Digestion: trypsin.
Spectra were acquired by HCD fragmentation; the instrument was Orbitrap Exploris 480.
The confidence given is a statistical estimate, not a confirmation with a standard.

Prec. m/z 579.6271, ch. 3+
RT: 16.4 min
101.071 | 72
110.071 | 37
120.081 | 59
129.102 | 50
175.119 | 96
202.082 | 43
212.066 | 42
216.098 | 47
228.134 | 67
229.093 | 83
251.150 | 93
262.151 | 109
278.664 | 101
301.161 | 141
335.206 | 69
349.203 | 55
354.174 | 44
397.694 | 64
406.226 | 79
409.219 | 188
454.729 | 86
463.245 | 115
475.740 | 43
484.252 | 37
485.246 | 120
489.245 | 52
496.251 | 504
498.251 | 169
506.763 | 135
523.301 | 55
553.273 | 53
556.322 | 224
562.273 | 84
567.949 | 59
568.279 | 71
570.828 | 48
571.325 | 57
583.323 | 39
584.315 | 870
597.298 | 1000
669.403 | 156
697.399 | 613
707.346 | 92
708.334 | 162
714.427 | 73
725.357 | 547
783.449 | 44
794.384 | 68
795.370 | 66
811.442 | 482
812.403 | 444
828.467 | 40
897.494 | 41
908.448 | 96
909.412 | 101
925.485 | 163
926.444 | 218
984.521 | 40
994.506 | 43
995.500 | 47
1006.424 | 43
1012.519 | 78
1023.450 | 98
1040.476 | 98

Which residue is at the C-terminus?
Arginine, i.e. R.

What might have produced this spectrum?
SGRPSVLNNSQTSFSR
Match confidence: 0.99
Lower-ranked matches: none

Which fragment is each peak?
175.119 [y1], 262.151 [y2], 409.219 [y3], 496.251 [y4], 597.298 [y5], 725.357 [y6], 1040.476 [y9], 301.161 [b3], 485.246 [b5], 584.315 [b6], 697.399 [b7], 349.203 [b7^2], 811.442 [b8], 406.226 [b8^2], 925.485 [b9], 463.245 [b9^2], 1012.519 [b10], 506.763 [b10^2], 707.346 [y6-H2O], 708.334 [y6-NH3], 354.174 [y6-H2O^2], 794.384 [y7-H2O], 795.370 [y7-NH3], 397.694 [y7-H2O^2], 909.412 [y8-NH3], 1023.450 [y9-NH3], 568.279 [y10-H2O^2], 454.729 [b9-NH3^2], 994.506 [b10-H2O], 498.251 [b10-NH3^2], 562.273 [b11-NH3^2], 556.322 [a6], 669.403 [a7], 783.449 [a8], 897.494 [a9], 984.521 [a10], 202.082 [internal-NS], 216.098 [internal-SQ], 228.134 [internal-LN], 229.093 [internal-NN], 101.071 [imm Q], 120.081 [imm F], 995.500 [b10-H2O+i]

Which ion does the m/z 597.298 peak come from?
The signal at m/z 597.298 is annotated y5: the last 5 residues (TSFSR), charge 1+.